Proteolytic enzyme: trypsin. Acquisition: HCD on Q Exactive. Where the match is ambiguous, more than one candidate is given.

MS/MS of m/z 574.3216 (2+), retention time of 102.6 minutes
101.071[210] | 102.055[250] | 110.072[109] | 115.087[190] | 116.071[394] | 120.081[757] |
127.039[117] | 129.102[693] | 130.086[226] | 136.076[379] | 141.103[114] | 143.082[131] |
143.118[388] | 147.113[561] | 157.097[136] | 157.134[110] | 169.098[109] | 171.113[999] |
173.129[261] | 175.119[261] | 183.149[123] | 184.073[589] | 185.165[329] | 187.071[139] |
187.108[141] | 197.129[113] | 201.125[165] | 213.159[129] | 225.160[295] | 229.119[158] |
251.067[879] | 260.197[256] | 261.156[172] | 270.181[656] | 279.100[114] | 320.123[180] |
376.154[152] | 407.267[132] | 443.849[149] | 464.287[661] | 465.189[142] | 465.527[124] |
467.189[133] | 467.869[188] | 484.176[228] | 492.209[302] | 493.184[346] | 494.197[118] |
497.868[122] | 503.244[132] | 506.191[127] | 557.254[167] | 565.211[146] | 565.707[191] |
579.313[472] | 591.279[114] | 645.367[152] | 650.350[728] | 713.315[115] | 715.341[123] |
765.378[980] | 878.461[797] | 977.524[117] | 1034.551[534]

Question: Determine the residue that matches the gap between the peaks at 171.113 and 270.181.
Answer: Observed difference: 99.068. Matching residue: valine (V). Residue mass: 99.068.

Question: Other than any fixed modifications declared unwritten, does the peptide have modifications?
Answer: The answer is yes: deamidation on N7.

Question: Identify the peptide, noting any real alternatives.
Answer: IGVLDAN(+0.98)GFIK
Posterior probability: 99%

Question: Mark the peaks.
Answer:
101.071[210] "?" | 102.055[250] "?" | 110.072[109] "?" | 115.087[190] "?" | 116.071[394] "?" | 120.081[757] "immonium F" |
127.039[117] "?" | 129.102[693] "y1-H2O" | 130.086[226] "y1-NH3" | 136.076[379] "?" | 141.103[114] "?" | 143.082[131] "?" |
143.118[388] "a2" | 147.113[561] "y1" | 157.097[136] "GV internal" | 157.134[110] "?" | 169.098[109] "?" | 171.113[999] "b2" |
173.129[261] "?" | 175.119[261] "?" | 183.149[123] "?" | 184.073[589] "?" | 185.165[329] "VL-CO internal" | 187.071[139] "DA internal" |
187.108[141] "?" | 197.129[113] "?" | 201.125[165] "LD-CO internal" | 213.159[129] "VL internal" | 225.160[295] "?" | 229.119[158] "LD internal" |
251.067[879] "?" | 260.197[256] "y2" | 261.156[172] "?" | 270.181[656] "b3" | 279.100[114] "?" | 320.123[180] "N(+0.98)GF internal" |
376.154[152] "?" | 407.267[132] "y3" | 443.849[149] "?" | 464.287[661] "y4" | 465.189[142] "?" | 465.527[124] "?" |
467.189[133] "?" | 467.869[188] "?" | 484.176[228] "?" | 492.209[302] "?" | 493.184[346] "?" | 494.197[118] "?" |
497.868[122] "?" | 503.244[132] "?" | 506.191[127] "?" | 557.254[167] "?" | 565.211[146] "?" | 565.707[191] "?" |
579.313[472] "y5" | 591.279[114] "?" | 645.367[152] "?" | 650.350[728] "y6" | 713.315[115] "?" | 715.341[123] "?" |
765.378[980] "y7" | 878.461[797] "y8" | 977.524[117] "y9" | 1034.551[534] "y10"

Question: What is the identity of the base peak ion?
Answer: Peak m/z 171.113 -> b2: the first 2 residues (IG), charge 1+.

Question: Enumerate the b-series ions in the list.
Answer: b2 and b3.

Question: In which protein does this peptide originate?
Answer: Uncharacterized protein (D9Q98_001893, A0A9D4TV66), residues 343 to 353.